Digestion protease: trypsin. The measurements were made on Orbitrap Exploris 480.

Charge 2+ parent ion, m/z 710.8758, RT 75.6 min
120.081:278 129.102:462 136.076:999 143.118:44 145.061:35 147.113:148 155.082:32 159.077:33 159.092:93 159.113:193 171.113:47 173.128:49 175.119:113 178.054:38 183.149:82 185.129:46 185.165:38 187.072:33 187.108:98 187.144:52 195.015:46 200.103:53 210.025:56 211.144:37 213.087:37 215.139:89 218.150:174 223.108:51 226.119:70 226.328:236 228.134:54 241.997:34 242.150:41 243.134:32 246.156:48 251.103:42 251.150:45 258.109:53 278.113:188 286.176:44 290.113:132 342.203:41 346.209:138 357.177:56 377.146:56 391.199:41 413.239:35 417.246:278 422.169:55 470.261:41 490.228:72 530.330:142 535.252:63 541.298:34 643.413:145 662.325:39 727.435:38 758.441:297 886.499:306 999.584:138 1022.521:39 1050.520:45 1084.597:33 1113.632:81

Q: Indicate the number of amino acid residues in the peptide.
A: 13 residues.

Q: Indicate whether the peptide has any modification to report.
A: No reportable modification.

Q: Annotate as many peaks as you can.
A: 147.11 is y1, 218.15 is y2, 346.21 is y3, 417.25 is y4, 530.33 is y5, 643.41 is y6, 758.44 is y7, 886.50 is y8, 999.58 is y9, 1113.63 is y10, 145.06 is b2, 422.17 is b4, 535.25 is b5, 129.10 is y1-H2O, 290.11 is b3-H2O, 185.13 is LA internal, 200.10 is AQ internal, 223.11 is SY-CO internal, 228.13 is NL internal, 242.15 is LQ internal, 251.10 is SY internal, 278.11 is YN internal, 342.20 is DLL internal, 357.18 is LQD internal, 391.20 is YNL internal, 413.24 is DLLA internal, 470.26 is LQDL internal, 136.08 is Imm-Y

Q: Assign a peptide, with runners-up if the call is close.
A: GSYNLQDLLAQAK
Certainty: 0.99
Alternative assignments: none

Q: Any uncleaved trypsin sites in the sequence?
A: None were missed.